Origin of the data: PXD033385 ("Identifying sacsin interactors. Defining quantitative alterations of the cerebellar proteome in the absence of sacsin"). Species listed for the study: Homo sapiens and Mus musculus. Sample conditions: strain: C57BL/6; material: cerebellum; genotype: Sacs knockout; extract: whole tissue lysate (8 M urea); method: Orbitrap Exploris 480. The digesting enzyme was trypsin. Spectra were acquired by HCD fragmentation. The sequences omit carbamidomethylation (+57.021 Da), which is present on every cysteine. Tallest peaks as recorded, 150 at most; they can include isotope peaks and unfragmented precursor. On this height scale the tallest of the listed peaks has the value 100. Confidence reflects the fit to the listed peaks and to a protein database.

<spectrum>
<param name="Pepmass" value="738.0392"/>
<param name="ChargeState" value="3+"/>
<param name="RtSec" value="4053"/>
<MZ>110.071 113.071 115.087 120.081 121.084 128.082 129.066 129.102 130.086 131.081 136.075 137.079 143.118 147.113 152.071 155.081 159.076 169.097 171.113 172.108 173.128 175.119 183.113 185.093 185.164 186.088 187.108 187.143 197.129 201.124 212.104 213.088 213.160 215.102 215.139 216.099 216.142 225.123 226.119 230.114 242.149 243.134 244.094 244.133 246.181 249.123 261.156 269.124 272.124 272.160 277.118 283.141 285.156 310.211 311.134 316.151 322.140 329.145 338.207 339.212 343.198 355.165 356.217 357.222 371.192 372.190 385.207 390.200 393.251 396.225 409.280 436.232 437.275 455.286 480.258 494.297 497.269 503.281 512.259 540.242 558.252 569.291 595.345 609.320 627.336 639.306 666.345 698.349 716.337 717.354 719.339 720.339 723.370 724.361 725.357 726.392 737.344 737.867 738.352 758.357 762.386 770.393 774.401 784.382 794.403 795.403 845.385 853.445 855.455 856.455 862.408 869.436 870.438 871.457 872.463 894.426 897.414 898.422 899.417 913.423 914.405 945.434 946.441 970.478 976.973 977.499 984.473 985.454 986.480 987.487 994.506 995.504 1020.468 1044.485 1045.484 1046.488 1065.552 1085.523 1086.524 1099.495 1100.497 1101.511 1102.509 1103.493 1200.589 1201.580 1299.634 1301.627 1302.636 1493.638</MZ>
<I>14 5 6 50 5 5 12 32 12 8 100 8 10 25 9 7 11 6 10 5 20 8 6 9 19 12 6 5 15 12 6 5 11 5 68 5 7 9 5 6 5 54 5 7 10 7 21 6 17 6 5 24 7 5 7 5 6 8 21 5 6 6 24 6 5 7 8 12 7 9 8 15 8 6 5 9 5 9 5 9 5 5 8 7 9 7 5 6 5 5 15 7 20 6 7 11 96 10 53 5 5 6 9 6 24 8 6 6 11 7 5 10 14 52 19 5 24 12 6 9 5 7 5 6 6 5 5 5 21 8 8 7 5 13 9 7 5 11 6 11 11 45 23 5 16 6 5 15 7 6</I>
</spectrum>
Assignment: EILVGDVGQTVDDP[+15.9949]YTTFVK
Confidence: low
Precursor neutral mass: 2211.096 Da
Ions assigned:
- imm(F), 120.081
- imm(F) iso1, 121.084
- y1-18, 129.102
- y1-17, 130.086
- imm(Y), 136.075
- imm(Y) iso1, 137.079
- y1, 147.113
- internal TV-28, 173.128
- internal TV-18, 183.113
- internal LV-28, 185.164
- internal GQ, 186.088
- internal DV-28, 187.108
- y3(2+), 197.129
- internal TV, 201.124
- internal QT-18, 212.104
- internal LV, 213.160
- internal DV, 215.102
- a2, 215.139
- a2 iso1, 216.142
- b2-18, 225.123
- internal QT, 230.114
- b2, 243.134
- y2, 246.181
- internal TF, 249.123
- internal VGD, 272.124
- internal P[+15.9949]Y, 277.118
- internal VGQ, 285.156
- internal TVD, 316.151
- internal GDVG, 329.145
- b3-18, 338.207
- b3-18 iso1, 339.212
- b3, 356.217
- b3 iso1, 357.222
- y6-17(2+), 371.192
- internal LVGD, 385.207
- y3, 393.251
- y7(2+), 436.232
- b4-18, 437.275
- b4, 455.286
- y4, 494.297
- y5, 595.345
- b6-18, 609.320
- b6, 627.336
- y14-18(2+), 784.382
- y7-18, 853.445
- y7, 871.457
- y7 iso1, 872.463
- y18-17(2+), 976.973
- y8, 986.480
- y8 iso1, 987.487
- y9, 1101.511
- y9 iso1, 1102.509
- y10, 1200.589
- y11, 1301.627
- y11 iso1, 1302.636